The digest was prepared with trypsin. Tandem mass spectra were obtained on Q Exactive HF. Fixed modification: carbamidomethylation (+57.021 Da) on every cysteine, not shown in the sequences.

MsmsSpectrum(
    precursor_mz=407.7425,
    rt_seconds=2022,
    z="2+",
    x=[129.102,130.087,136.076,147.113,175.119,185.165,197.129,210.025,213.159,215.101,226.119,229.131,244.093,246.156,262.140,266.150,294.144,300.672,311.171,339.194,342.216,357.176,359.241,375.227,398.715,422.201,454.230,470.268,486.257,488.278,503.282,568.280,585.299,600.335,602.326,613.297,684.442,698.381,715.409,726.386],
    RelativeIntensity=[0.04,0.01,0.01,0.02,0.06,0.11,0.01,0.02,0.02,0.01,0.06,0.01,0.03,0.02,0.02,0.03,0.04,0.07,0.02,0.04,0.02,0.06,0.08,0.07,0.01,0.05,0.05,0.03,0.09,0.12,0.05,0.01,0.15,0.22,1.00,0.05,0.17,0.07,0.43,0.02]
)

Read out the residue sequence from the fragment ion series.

The precursor m/z of 407.7425 at charge 2+ translates to a neutral mass of 813.470 Da.

y ladder, starting at 19.018 for water plus a proton, read from the C-terminus:
y1 175.119: +156.101 = R
y2 246.156: +71.037 = A
y3 359.241: +113.085 = L/I
y4 488.278: +129.037 = E
y5 602.326: +114.048 = N
y6 715.409: +113.083 = L/I
From the last y ion to the whole peptide (MH+): 99.07 = V

For the matched peptide, VLNELAR, the calculated mass is 813.471 Da. The masses do not tell L from I, so that choice is not read from the ladders.

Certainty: 0.99
Assigned peaks: 602.326 [y5]; 715.409 [y6]; 585.299 [y5-NH3]; 488.278 [y4]; 185.165 [a2]; 359.241 [y3]; 698.381 [y6-NH3]; 175.119 [y1]; 357.176 [internal-LNE]; 244.093 [internal-NE]; 470.268 [y4-H2O]; 213.159 [b2]; 246.156 [y2]; 342.216 [y3-NH3]; 229.131 [y2-NH3]